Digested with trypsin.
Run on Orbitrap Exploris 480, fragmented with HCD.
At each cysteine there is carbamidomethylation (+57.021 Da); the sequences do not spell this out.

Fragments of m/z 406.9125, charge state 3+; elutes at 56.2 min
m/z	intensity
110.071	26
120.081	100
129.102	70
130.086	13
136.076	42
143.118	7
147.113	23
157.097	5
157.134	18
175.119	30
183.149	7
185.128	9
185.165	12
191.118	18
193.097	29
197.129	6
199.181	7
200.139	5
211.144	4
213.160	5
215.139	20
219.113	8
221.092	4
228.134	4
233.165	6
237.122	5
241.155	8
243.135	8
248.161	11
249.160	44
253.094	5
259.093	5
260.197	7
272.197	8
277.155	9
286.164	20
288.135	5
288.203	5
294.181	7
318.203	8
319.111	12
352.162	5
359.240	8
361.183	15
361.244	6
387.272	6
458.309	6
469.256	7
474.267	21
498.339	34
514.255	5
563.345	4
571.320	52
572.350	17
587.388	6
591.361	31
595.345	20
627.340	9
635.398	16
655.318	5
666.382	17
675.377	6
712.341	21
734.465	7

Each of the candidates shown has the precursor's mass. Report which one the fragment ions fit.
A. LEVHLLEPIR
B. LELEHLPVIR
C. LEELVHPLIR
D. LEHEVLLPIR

Result: C, LEELVHPLIR.

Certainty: very high, 99%
Fragment assignments: 110.07 = imm(H) | 175.12 = y1 | 215.14 = a2 | 243.14 = b2 | 288.20 = y2 | 318.20 = y5 2+ | 498.34 = y4 | 635.40 = y5 | 734.47 = y6